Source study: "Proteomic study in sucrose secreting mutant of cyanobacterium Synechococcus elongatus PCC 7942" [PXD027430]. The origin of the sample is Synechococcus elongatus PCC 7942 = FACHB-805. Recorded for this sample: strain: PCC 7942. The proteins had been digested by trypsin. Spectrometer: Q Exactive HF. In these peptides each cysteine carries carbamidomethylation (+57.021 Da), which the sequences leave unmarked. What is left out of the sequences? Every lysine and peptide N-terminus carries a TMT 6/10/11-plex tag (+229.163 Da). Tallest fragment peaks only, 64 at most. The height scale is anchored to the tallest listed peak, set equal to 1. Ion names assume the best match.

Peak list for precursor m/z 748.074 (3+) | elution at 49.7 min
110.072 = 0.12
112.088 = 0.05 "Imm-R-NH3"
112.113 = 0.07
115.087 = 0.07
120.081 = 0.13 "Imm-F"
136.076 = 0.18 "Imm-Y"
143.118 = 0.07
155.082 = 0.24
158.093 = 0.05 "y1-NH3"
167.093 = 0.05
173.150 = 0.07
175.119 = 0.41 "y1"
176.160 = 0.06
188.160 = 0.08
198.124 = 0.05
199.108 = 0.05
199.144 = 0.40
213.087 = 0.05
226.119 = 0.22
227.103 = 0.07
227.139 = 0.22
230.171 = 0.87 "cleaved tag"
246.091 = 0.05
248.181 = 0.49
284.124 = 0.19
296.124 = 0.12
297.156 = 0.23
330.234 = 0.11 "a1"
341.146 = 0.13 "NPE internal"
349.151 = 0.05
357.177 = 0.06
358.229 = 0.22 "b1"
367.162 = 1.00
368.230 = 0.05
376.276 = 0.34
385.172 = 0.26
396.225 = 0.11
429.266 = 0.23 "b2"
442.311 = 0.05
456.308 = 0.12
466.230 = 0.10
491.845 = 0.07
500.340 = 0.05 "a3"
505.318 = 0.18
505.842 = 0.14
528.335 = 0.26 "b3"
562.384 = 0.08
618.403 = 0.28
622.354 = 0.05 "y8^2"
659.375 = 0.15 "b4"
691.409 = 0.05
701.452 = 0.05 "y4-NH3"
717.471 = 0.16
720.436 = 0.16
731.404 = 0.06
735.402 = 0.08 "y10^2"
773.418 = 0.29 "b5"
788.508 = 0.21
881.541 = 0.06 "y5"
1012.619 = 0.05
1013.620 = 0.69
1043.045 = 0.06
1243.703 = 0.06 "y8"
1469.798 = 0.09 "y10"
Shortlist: {"QAVMNPENTFYSVKR": "almost certain"}
Bonds covered: 8 of 14 | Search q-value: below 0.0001 | Observed mass: 2241.200 Da | Residues the ladder does not order: P6-E7, N8-F10, Y11-K14